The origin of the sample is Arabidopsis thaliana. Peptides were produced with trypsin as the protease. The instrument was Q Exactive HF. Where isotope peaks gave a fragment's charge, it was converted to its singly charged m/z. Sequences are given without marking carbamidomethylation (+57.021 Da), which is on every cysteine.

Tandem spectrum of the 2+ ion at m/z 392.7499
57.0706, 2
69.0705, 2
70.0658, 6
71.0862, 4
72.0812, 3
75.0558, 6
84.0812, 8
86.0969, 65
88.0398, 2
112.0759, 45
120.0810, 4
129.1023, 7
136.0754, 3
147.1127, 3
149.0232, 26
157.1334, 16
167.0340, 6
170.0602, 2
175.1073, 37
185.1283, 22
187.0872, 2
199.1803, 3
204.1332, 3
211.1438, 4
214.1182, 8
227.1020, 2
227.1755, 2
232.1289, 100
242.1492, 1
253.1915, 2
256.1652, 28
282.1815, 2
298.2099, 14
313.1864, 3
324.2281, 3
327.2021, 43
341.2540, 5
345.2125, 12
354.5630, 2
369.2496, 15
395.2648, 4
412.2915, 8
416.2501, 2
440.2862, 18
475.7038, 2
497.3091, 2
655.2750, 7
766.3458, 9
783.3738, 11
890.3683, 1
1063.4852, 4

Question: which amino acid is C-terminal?
Residue: valine (V).

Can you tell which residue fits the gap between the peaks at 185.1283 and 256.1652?
The peaks are 71.0369 apart, matching alanine (A) with residue mass 71.0371.

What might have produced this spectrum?
LAAAILGGV - 99%

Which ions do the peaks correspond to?
175.1073: y2, 232.1289: y3, 345.2125: y4, 185.1283: b2, 256.1652: b3, 327.2021: b4, 440.2862: b5, 214.1182: y3-H2O, 157.1334: a2, 412.2915: a5, 199.1803: int(IL-CO), 227.1755: int(IL), 298.2099: int(AIL), 369.2496: int(AAIL), 72.0812: V immonium, 86.0969: L/I immonium

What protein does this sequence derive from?
rRNA 2'-O-methyltransferase fibrillarin 1 (FIB1, Q9FEF8), residues 128 to 136 (other genes whose proteins hold it: 4).

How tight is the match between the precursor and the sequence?
Calculation gives m/z 392.7500, hence an error of -0.2 ppm.